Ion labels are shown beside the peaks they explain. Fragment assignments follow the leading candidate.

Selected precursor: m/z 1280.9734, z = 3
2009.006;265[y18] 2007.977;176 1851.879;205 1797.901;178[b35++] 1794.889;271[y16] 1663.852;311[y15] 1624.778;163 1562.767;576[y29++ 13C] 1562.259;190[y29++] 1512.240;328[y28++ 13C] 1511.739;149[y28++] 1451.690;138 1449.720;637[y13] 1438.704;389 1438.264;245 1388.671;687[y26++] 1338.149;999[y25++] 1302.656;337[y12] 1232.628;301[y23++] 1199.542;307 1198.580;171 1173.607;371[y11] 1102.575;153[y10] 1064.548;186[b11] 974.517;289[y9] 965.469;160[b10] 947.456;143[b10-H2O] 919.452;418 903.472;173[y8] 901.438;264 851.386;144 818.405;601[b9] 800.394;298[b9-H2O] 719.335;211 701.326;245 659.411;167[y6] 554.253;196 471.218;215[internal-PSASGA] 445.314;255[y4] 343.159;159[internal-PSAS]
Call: FVPSASGATFVTPNPATGETLMTLFEAQAEDVDKAVK at M+1
Estimated confidence: high
Lower-ranked matches: none
Modified residues: none
Molecular formula: C171H267N41O57S
Protein match: Aldehyde dehydrogenase (BATR1942_08325, A0ABM5LXD2)
Protein's organism: Bacillus atrophaeus

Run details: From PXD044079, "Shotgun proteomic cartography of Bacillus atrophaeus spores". Species: Bacillus atrophaeus ATCC 9372. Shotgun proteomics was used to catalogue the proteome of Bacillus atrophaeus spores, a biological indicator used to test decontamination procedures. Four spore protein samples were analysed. The sample: strain: ATCC 9372; material: spores; extract: SDS-PAGE single band, trypsin digest. Proteins were digested with trypsin. Analysis was carried out on Q Exactive HF.